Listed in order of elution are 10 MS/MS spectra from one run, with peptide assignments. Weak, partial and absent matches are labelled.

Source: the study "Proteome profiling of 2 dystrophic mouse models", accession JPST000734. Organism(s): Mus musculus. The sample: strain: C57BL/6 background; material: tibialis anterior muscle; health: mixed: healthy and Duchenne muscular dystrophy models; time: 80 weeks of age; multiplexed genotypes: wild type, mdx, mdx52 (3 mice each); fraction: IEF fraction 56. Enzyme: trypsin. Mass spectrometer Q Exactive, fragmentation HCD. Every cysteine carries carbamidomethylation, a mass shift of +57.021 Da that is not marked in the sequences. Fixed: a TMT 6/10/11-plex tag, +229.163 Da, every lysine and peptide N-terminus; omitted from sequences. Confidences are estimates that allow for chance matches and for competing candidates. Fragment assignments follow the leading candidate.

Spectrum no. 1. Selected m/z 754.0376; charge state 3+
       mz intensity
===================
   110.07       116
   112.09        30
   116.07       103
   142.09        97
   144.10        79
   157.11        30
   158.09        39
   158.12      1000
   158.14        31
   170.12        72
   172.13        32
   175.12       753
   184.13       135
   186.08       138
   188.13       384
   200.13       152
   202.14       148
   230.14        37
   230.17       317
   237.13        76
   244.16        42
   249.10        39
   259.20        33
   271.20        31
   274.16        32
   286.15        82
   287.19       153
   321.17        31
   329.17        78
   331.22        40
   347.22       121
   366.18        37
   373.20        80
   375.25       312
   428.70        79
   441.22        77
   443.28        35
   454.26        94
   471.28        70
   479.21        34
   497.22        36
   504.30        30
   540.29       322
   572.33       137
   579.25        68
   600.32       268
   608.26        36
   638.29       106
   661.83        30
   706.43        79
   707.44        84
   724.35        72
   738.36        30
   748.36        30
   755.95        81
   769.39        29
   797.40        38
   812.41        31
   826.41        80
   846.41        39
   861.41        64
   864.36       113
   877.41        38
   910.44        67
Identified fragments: 175.12 [y1] | 540.29 [y4] | 230.17 [intact tag] | 600.32 [b4] | 287.19 [b1] | 572.33 [a4] | 110.07 [H immonium] | 864.36 [b6] | 638.29 [y5-NH3] | 286.15 [y2-H2O] | 441.22 [y3] | 471.28 [b3] | 910.44 [y8] | 158.09 [y1-NH3] | 366.18 [int VHE] | 443.28 [a3] | 259.20 [a1] | 112.09 [R-NH3 immonium] | 748.36 [p-NH3^3] | 157.11 [y1-H2O]
Matches:
#1 GPSEPEEKPASDVHER with a calcium ion in place of two protons (+37.947 Da) (unlocalised): high
Protein match: Obscurin (Obscn, A2AAJ9)

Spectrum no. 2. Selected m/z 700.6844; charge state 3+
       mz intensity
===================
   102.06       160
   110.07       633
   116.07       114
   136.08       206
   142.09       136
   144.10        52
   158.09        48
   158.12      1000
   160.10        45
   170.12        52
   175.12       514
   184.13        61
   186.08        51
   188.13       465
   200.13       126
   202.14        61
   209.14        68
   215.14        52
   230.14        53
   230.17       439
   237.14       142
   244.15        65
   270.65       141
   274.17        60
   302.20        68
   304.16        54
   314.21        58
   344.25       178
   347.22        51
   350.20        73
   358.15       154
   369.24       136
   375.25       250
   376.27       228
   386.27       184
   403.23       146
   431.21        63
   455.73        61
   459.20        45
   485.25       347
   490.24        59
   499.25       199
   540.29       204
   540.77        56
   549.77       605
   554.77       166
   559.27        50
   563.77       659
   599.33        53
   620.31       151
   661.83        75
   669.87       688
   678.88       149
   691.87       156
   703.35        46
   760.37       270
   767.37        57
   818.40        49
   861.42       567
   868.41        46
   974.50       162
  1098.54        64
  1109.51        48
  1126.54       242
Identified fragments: 563.77 [b9^2] | 110.07 [H immonium] | 861.42 [y7] | 175.12 [y1] | 230.17 [intact tag] | 760.37 [y6] | 1126.54 [b9] | 136.08 [Y immonium] | 540.29 [y4] | 499.25 [b8^2] | 386.27 [b1] | 554.77 [b9-H2O^2] | 974.50 [y8] | 102.06 [E immonium] | 358.15 [int GYH] | 620.31 [b10^2] | 403.23 [y3] | 237.14 [int HV] | 270.65 [y4^2] | 661.83 [b11-H2O^2] | 350.20 [b4^2] | 209.14 [int HV-CO] | 1098.54 [a9] | 431.21 [y7^2] | 455.73 [b7^2] | 490.24 [b8-H2O^2] | 304.16 [y2] | 215.14 [int IT] | 1109.51 [b9-NH3] | 158.09 [y1-NH3] | 703.35 [y5] | 459.20 [int TGYH]
Matches:
#1 RPTDD[-18.0106]GGSEITGYHVER: moderate
#2 RPTD[-18.0106]DGGSEITGYHVER: very low
Protein match: Titin (Ttn, A2ASS6)

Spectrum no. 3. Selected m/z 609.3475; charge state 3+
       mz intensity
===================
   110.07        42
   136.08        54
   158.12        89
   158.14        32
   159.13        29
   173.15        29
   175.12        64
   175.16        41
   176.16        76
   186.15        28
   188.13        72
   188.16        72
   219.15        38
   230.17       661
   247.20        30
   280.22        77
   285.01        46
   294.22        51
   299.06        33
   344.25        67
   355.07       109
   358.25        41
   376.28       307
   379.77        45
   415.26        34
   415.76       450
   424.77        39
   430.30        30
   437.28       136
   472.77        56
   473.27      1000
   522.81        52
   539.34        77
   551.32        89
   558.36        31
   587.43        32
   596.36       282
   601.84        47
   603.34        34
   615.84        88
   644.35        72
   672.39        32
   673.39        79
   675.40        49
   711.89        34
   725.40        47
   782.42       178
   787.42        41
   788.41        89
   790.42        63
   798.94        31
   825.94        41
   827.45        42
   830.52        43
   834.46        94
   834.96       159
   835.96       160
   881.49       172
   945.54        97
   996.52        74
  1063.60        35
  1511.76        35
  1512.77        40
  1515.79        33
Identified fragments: 230.17 [intact tag] | 376.28 [y1] | 596.36 [y3] | 782.42 [y5] | 551.32 [b6^2] | 615.84 [b7^2] | 539.34 [y2] | 644.35 [b8^2] | 136.08 [Y immonium] | 522.81 [b5^2] | 725.40 [y4] | 603.34 [p-H2O^3] | 672.39 [int KQGE]
Matches:
#1 SEP[+15.9949]KQGEGYK: moderate

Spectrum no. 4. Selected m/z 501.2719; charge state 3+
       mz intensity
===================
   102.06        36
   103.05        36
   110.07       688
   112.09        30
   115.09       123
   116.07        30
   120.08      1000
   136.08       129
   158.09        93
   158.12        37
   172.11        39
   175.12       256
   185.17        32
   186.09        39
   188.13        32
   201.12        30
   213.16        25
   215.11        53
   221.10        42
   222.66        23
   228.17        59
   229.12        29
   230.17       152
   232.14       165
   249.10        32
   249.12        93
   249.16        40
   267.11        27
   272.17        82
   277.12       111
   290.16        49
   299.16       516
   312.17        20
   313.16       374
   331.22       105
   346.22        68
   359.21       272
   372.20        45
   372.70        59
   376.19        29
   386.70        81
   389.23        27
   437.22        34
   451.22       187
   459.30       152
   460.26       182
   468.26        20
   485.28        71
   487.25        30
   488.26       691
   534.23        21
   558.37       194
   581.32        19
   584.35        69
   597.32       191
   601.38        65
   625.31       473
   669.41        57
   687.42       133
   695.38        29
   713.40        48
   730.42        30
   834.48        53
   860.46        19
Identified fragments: 120.08 [F immonium] | 488.26 [b2] | 110.07 [H immonium] | 625.31 [b3] | 313.16 [b3^2] | 359.21 [b1] | 175.12 [y1] | 597.32 [a3] | 451.22 [b5^2] | 460.26 [a2] | 232.14 [y2] | 230.17 [intact tag] | 277.12 [int FE] | 331.22 [a1] | 158.09 [y1-NH3] | 249.12 [int FE-CO] | 386.70 [b4^2] | 485.28 [y4-NH3] | 584.35 [y5-NH3] | 601.38 [y5] | 215.11 [y2-NH3] | 713.40 [y6-NH3] | 372.20 [y3-NH3] | 102.06 [E immonium] | 185.17 [int VL-CO] | 249.10 [int EH-H2O] | 201.12 [int EV-CO] | 730.42 [y6] | 112.09 [R-NH3 immonium] | 376.19 [int FEV] | 229.12 [int EV] | 389.23 [y3] | 267.11 [int EH] | 213.16 [int VL] | 860.46 [y7-NH3]
Matches:
#1 EEHFEVLR[+0.9840]GR: high
Cleavages seen: 8 of 9; Protein match: Titin (Ttn, A2ASS6)

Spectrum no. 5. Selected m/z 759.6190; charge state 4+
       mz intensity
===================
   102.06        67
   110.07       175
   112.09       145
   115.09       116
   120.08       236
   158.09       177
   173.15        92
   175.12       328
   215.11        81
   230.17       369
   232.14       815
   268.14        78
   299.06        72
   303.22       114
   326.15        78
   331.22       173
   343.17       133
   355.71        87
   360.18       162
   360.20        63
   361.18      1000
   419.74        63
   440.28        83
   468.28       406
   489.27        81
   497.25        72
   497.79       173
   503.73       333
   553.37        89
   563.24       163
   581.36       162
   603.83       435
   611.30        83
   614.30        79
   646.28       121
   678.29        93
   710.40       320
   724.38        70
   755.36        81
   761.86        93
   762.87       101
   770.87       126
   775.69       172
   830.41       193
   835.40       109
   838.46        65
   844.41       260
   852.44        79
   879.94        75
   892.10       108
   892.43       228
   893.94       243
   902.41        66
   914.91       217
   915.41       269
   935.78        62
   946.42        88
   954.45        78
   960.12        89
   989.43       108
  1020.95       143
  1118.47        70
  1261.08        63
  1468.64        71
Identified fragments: 361.18 [y3] | 232.14 [y2] | 603.83 [b8^2] | 468.28 [b2] | 230.17 [intact tag] | 503.73 [y9^2] | 175.12 [y1] | 710.40 [b4] | 915.41 [y16^2 isotope] | 844.41 [b12^2] | 893.94 [b13^2] | 120.08 [F immonium] | 892.43 [b21^3 isotope] | 914.91 [y16^2] | 158.09 [y1-NH3] | 110.07 [H immonium] | 497.79 [b6^2] | 331.22 [b1] | 775.69 [y20^3] | 563.24 [y5] | 360.18 [y6^2] | 581.36 [b3] | 112.09 [R-NH3 immonium] | 1020.95 [y18^2] | 343.17 [y3-H2O] | 770.87 [b11^2] | 303.22 [a1] | 835.40 [b12-H2O^2] | 892.10 [b21^3] | 989.43 [y9-NH3] | 761.86 [b11-H2O^2] | 553.37 [a3] | 355.71 [b4^2] | 440.28 [a2] | 215.11 [y2-NH3] | 489.27 [b6-NH3^2] | 497.25 [int QRPD] | 1118.47 [y10-NH3] | 102.06 [E immonium] | 838.46 [b5] | 419.74 [b5^2]
Matches:
#1 THIEQRPDCSSFVIESAERSDEGR as its M+1 isotope: very high
Cleavages seen: 16 of 23; Protein match: Myosin-binding protein C, fast-type (Mybpc2, Q5XKE0)

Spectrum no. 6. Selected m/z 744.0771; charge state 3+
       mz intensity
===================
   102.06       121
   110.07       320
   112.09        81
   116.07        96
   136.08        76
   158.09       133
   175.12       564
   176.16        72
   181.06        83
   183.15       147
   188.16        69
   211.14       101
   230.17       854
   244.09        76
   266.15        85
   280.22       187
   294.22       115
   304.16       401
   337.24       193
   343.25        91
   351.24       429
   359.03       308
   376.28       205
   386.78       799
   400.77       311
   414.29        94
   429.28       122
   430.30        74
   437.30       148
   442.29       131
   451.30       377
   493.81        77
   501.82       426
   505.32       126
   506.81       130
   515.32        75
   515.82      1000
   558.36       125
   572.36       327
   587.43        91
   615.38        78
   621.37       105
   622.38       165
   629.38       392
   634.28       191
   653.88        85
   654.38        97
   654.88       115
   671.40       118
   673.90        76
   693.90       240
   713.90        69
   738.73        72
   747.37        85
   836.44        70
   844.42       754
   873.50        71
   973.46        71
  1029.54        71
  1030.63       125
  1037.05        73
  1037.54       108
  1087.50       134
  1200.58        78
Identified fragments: 515.82 [b5^2] | 230.17 [intact tag] | 844.42 [y7] | 175.12 [y1] | 351.24 [b2^2] | 304.16 [y2] | 629.38 [b7^2] | 451.30 [b4^2] | 572.36 [b6^2] | 400.77 [b3^2] | 693.90 [b8^2] | 634.28 [y5] | 183.15 [int PL-CO] | 1087.50 [y9] | 158.09 [y1-NH3] | 442.29 [b4-H2O^2] | 506.81 [b5-H2O^2] | 1030.63 [b5] | 102.06 [E immonium] | 294.22 [b1^2] | 211.14 [int PL] | 587.43 [b1] | 747.37 [y6] | 112.09 [R-NH3 immonium] | 1200.58 [y10] | 244.09 [int NE] | 973.46 [y8]
Matches:
#1 KNVTELNEPLSNEER: very high
Cleavages seen: 12 of 14; Protein match: 14-3-3 protein gamma (Ywhag, P61982); Termini: one end was not made by the enzyme

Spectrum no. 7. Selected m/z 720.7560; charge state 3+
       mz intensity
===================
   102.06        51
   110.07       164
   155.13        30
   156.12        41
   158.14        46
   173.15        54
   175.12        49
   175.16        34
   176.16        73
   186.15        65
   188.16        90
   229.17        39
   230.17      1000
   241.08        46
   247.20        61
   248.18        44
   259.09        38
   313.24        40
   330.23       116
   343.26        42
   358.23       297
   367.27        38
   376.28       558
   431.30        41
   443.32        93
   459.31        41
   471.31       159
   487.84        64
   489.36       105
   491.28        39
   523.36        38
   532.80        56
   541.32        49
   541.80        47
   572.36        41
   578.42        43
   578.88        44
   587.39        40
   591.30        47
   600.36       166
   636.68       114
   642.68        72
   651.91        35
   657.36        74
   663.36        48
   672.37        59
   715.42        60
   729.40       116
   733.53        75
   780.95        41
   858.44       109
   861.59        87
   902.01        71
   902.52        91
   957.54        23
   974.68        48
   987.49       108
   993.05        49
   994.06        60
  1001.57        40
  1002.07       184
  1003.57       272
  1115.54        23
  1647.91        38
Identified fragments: 230.17 [intact tag] | 376.28 [y1] | 358.23 [b1] | 600.36 [b3] | 471.31 [b2] | 330.23 [a1] | 729.40 [b4] | 858.44 [b5] | 987.49 [b6] | 443.32 [a2] | 902.52 [y11^2 isotope] | 861.59 [y3] | 733.53 [y2] | 902.01 [y11^2] | 487.84 [y4^2] | 102.06 [E immonium] | 974.68 [y4] | 578.88 [y6-NH3^2] | 780.95 [y9^2] | 572.36 [a3] | 431.30 [y3^2] | 587.39 [y6^2] | 523.36 [y5^2] | 367.27 [y2^2] | 651.91 [y7^2] | 1115.54 [b7]
Matches:
#1 QLEEEQ[+0.9840]QALQKK: very high
Cleavages seen: 11 of 11; Protein match: Tropomyosin beta chain (Tpm2, P58774)

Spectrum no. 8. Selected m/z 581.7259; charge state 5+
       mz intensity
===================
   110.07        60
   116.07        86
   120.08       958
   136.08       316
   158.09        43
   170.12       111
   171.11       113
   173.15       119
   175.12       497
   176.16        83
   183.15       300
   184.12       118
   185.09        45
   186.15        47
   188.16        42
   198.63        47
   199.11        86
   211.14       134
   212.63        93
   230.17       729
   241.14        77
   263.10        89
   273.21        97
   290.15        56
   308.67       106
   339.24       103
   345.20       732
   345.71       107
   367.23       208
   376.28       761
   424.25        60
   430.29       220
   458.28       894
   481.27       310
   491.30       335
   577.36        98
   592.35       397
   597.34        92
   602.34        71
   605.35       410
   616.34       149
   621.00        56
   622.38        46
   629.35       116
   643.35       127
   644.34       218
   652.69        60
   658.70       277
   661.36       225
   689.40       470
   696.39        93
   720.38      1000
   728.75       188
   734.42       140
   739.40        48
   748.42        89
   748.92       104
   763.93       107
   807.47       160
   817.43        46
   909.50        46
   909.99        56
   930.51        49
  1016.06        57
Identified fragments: 720.38 [b4] | 120.08 [F immonium] | 458.28 [b2] | 376.28 [y1] | 345.20 [b1] | 230.17 [intact tag] | 689.40 [y4] | 605.35 [b3] | 592.35 [y3] | 491.30 [y2] | 136.08 [Y immonium] | 183.15 [int PI-CO] | 658.70 [y13^3] | 430.29 [a2] | 728.75 [y15^3] | 211.14 [int PI] | 171.11 [int PT-CO] | 577.36 [a3] | 696.39 [y14^3] | 263.10 [int FD] | 199.11 [int PT] | 110.07 [H immonium] | 621.00 [y12^3] | 930.51 [b6] | 817.43 [b5]
Matches:
#1 DLFDPIIQ[+0.9840]DRHGGYKPTDK as its M+1 isotope: high
#2 DLFDPIIQDRHGGYKPTDK as its M+2 isotope: very low
Cleavages seen: 11 of 18; Protein match: Creatine kinase M-type (Ckm, P07310)

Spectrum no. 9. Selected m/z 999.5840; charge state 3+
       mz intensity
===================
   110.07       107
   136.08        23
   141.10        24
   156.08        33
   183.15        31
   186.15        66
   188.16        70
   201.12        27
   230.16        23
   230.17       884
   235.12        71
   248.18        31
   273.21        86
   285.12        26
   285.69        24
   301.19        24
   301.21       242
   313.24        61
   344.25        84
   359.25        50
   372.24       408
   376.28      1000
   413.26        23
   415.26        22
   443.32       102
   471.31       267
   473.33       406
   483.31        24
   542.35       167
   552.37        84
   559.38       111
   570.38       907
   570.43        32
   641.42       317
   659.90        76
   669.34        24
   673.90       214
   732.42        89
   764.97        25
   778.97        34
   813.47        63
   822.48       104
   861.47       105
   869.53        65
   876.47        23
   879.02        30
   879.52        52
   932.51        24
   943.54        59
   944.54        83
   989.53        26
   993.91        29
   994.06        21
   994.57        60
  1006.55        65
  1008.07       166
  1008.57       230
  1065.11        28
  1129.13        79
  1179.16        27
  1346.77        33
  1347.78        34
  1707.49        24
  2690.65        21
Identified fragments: 376.28 [y1] | 570.38 [y3] | 230.17 [intact tag] | 372.24 [b2] | 473.33 [y2] | 641.42 [y4] | 471.31 [b3] | 301.21 [b1] | 1008.57 [b15^2 isotope] | 673.90 [b9^2] | 542.35 [b4] | 1008.07 [b15^2] | 861.47 [b6] | 822.48 [b12^2] | 443.32 [a3] | 732.42 [b5] | 273.21 [a1] | 344.25 [a2] | 552.37 [y3-H2O] | 1129.13 [b17^2] | 869.53 [y6] | 813.47 [b12-H2O^2] | 943.54 [b14^2] | 879.52 [b13^2 isotope] | 359.25 [y1-NH3] | 778.97 [b11^2] | 1347.78 [b9 isotope] | 1346.77 [b9] | 879.02 [b13^2] | 993.91 [p-NH3^3] | 201.12 [int LS] | 989.53 [b8] | 932.51 [b7] | 285.69 [y3^2] | 669.34 [int PLSIEE]
Matches:
#1 AAVAW[+3.9949]EAGKPLSIEEIEVAPPK: high
Cleavages seen: 20 of 21; Protein match: Alcohol dehydrogenase class-3 (Adh5, P28474)

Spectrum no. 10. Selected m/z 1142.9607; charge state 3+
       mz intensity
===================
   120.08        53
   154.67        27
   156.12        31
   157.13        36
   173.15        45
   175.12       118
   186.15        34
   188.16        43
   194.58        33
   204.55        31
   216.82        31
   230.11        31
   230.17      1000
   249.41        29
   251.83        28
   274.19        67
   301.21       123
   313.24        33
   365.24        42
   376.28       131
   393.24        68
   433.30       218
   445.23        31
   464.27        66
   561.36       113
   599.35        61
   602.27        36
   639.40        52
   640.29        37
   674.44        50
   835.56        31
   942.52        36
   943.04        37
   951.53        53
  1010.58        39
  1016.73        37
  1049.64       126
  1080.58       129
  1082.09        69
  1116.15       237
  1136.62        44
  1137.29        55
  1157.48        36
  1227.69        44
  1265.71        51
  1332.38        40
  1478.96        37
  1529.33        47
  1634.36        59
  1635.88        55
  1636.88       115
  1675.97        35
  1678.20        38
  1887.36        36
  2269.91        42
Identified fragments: 230.17 [intact tag] | 433.30 [y2] | 376.28 [y1] | 1080.58 [y16^2] | 1049.64 [b5] | 561.36 [y3] | 393.24 [b1] | 464.27 [b2] | 120.08 [F immonium] | 951.53 [y14^2] | 1265.71 [b7] | 674.44 [y4] | 1136.62 [p-NH3^3] | 365.24 [a1]
Matches:
#1 YALKDTDEEVREFLQNNLNLQGK as its M+2 isotope: low
#2 YALKDTDEEVREFLQNNLN[+0.9840]LQGK as its M+1 isotope: very low
#3 YALKDTDEEVREFLQN[+0.9840]NLNLQGK as its M+1 isotope: very low
#4 YALKDTDEEVREFLQNN[+0.9840]LNLQGK as its M+1 isotope: very low
Protein match: Ryanodine receptor 1 (Ryr1, E9PZQ0)